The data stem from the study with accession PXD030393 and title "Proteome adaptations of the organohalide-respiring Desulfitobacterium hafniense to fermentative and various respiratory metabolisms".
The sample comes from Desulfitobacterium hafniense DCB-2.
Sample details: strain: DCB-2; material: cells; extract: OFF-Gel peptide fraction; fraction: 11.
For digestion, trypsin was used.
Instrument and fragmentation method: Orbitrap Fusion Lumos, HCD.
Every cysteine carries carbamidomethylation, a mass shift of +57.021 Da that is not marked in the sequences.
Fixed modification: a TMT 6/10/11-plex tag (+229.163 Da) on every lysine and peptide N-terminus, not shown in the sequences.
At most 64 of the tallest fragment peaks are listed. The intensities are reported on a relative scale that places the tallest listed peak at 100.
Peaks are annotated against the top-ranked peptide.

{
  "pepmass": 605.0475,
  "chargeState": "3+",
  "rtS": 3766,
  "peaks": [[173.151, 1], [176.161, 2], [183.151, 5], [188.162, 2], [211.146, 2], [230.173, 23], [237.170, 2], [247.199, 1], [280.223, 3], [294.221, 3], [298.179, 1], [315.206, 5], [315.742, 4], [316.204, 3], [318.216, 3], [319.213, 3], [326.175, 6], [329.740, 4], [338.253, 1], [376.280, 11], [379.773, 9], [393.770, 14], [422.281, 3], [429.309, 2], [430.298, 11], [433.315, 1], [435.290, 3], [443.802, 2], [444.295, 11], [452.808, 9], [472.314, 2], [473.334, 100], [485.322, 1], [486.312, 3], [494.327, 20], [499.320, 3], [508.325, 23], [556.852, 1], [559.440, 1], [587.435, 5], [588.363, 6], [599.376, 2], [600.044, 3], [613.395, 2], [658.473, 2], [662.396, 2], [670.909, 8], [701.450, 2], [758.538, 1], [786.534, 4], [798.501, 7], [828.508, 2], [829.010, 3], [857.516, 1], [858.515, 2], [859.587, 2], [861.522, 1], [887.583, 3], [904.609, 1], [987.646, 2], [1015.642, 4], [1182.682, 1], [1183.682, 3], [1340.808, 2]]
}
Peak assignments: 376.280: y1 +K, 473.334: y2 +P, 237.170: y2++, 588.363: y3 +D, 701.450: y4 +L, 798.501: y5 +P, 587.435: b1 +K, 294.221: b1++, 658.473: b2 +A, 329.740: b2++, 786.534: b3 +Q, 393.770: b3++, 887.583: b4 +T, 444.295: b4++, 1015.642: b5 +Q, 508.325: b5++, 556.852: b6++ +P, 613.395: b7++ +L, 1340.808: b8 +D, 670.909: b8++, 435.290: b4-H2O++, 499.320: b5-H2O++, 662.396: b8-NH3++, 559.440: a1, 758.538: a3, 859.587: a4, 987.646: a5, 599.376: prec-NH3+++, 183.151: int(PL-CO), 211.146: int(PL), 326.175: int(PLD), 230.173: whole tag
Rank 1: KAQTQPLDPK
Chance of being right: 99%
PTMs: only the fixed ones
Molecular formula: C73[13C]12H144N17[15N]3O22
Precursor error: +7.1 ppm
Explained intensity: 71%
Bonds covered: 9 of 9
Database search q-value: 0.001
Protein: Glycine--tRNA ligase beta subunit (glyS, B8FUJ0)
Location: 596-605
Observed mass: 1812.121 Da
Stretches of unproven order: none